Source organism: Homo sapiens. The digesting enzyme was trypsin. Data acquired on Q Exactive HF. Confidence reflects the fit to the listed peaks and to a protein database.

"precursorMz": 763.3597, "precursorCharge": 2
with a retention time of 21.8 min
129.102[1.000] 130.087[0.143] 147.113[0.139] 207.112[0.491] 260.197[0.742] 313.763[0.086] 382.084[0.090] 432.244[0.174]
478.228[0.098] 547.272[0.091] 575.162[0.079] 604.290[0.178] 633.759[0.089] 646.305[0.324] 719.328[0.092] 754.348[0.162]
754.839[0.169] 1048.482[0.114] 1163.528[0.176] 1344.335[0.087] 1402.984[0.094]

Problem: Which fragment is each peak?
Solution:
- 147.113: y1 +K
- 260.197: y2 +L
- 432.244: y4 +GD
- 547.272: y5 +N[Deamidated]
- 604.290: y6 +G
- 719.328: y7 +D
- 1048.482: y10 +SNK
- 1163.528: y11 +D
- 646.305: y12²⁺ +K
- 478.228: b4
- 633.759: b12²⁺
- 129.102: y1-H2O
- 130.087: y1-NH3
- 207.112: a2
- 754.348: precursor-H2O²⁺
- 754.839: precursor-NH3²⁺

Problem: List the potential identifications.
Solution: SFKDSNKDGN[Deamidated]GDLK
Assignment confidence: 99%
Other possibilities: none close

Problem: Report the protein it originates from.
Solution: Amino acid transporter heavy chain SLC3A1 (SLC3A1, Q07837), residues 130 to 143.

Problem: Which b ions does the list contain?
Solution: b4 and b12.

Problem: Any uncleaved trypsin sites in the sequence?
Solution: 2, namely after K3 and K7.

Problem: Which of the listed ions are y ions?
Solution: y1, y2, y4, y5, y6, y7, y10, y11 and y12.